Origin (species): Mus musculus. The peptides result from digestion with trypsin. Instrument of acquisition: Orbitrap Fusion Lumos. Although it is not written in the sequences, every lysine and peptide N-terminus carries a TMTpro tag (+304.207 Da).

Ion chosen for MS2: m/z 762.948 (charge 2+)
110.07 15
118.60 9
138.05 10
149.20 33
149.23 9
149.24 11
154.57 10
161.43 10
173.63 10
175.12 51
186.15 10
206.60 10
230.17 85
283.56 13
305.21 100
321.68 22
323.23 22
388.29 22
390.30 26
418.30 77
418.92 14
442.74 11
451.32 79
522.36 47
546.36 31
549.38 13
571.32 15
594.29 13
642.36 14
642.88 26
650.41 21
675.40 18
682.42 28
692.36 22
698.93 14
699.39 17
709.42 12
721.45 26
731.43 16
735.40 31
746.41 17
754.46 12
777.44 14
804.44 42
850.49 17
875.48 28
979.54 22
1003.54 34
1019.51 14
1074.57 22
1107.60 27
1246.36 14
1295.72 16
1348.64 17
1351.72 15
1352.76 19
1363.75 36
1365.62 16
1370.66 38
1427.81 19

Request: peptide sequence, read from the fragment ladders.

The precursor appears at m/z 762.948 with charge 2+; its neutral mass is 1523.881 Da.

y series from the C-terminal end, starting value H2O + H+ (19.018):
y1 451.32: +432.30 = K(+304.21)
y2 522.36: +71.04 = A
y3 650.41: +128.05 = Q
y4 721.45: +71.04 = A
y5 850.49: +129.04 = E
y6 979.54: +129.05 = E
y7 1107.60: +128.06 = Q
Interval from the last y ion to the full peptide (MH+): 417.29 = L/I with the terminal +304.21

Take a proton (1.007) as the start and read the b series from the N-terminus:
b1 418.30: +417.29 = L/I with the terminal +304.21
b2 546.36: +128.06 = Q
b3 675.40: +129.04 = E
b4 804.44: +129.04 = E
b5 875.48: +71.04 = A
b6 1003.54: +128.06 = Q
b7 1074.57: +71.03 = A
End of the b ladder to MH+ - H2O: 432.31 = K(+304.21)

The matching sequence is LQEEAQAK, which has a calculated mass of 1523.880 Da. The steps do not tell L from I, so the letters chosen there are not shown by the ladders.

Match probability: 99%
Peaks accounted for:
- 305.21: tag ion
- 451.32: y1
- 418.30: b1
- 522.36: y2
- 804.44: b4
- 1003.54: b6
- 546.36: b2
- 875.48: b5
- 1107.60: y7
- 721.45: y4
- 390.30: a1
- 979.54: y6
- 1074.57: b7
- 650.41: y3
- 675.40: b3
- 850.49: y5